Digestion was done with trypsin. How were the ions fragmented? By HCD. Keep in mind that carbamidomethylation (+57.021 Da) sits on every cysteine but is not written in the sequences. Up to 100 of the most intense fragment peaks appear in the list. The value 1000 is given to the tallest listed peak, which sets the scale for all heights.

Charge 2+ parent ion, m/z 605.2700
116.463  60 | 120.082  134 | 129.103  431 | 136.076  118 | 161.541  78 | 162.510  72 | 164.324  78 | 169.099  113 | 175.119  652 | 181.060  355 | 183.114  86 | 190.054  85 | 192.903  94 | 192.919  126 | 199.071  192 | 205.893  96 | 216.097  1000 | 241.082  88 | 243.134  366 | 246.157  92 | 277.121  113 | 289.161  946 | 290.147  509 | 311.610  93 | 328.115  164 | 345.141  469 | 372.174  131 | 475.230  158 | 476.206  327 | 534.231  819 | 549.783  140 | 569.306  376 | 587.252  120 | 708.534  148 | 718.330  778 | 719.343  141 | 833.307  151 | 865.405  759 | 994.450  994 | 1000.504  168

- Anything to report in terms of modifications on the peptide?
  Yes, specifically deamidation on N9.

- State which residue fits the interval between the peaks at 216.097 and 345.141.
  That is a gap of 129.044, so it matches glutamate (E) (residue mass 129.043).

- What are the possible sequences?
  SQEFLEADN(deam)R (secure)

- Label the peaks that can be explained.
  175.119 (y1), 290.147 (y2), 476.206 (y4), 718.330 (y6), 865.405 (y7), 994.450 (y8), 216.097 (b2), 345.141 (b3), 587.252 (y5-H2O), 199.071 (b2-NH3), 328.115 (b3-NH3), 243.134 (internal LE), 277.121 (internal EF), 120.082 (immonium F)

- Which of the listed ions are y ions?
  y1, y2, y4, y6, y7 and y8.

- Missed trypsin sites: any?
  It has none.

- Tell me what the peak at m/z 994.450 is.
  That's y8 at m/z 994.450, in other words the last 8 residues (EFLEADNR), charge 1+.

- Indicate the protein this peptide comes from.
  Coiled-coil domain-containing protein 146 (CCDC146, Q8IYE0), residues 887 to 896.